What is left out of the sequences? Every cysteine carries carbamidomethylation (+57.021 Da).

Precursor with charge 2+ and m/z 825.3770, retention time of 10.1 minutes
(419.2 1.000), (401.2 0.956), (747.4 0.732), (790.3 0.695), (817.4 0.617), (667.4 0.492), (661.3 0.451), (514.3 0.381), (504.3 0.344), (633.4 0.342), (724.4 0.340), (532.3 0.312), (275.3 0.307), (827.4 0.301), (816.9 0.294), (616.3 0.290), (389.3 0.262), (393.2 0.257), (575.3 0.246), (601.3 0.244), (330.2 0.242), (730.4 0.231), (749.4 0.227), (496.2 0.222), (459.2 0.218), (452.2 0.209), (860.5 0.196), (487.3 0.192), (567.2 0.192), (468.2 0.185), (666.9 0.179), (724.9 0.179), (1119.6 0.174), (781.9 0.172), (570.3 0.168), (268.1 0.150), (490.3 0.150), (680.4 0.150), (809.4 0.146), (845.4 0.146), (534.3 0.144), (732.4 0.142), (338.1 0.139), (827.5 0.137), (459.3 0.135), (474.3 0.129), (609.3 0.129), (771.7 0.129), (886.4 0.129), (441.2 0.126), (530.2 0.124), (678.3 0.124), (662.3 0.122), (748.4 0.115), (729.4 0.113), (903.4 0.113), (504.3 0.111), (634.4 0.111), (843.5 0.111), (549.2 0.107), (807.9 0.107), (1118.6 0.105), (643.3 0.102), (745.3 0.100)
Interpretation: SDDTLEEINEDNKK
Confidence: confident, 99%
Mods: none
Formula: C66H108N18O31
Explained intensity: 53%
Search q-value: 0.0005
From protein: Calcium-transporting ATPase 2 (PMC1, P38929)
Location: 659-672
Taxon: Saccharomyces cerevisiae
Precursor neutral mass: 1648.739 Da
Termini: one end was not made by the enzyme
Order taken from the database: none
Interpreted peaks:
y2: 275.3
y3: 389.3
y4: 504.3
y5: 633.4
y6: 747.4
y7: 860.5
y9: 1118.6
y11²⁺: 666.9
y12²⁺: 724.4
y13²⁺: 781.9
b4: 419.2
b5: 532.3
b6: 661.3
b7: 790.3
b8: 903.4
y4-NH3: 487.3
y6-H2O: 729.4
y6-NH3: 730.4
y7-NH3: 843.5
b4-H2O: 401.2
b5-H2O: 514.3
b6-H2O: 643.3
y5-NH3 or y10²⁺: 616.3
y5 iso1: 634.4
b6 iso1: 662.3
y6 iso1: 748.4

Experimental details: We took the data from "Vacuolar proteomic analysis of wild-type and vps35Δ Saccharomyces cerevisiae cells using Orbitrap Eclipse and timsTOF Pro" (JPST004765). The analysed material came from Saccharomyces cerevisiae. Experimental condition: strain: BY4741; material: isolated vacuoles; genotype: vps35 deletion; time: stationary phase. The digesting enzyme was trypsin. Fragment masses are of low resolution, good to about 0.5 m/z.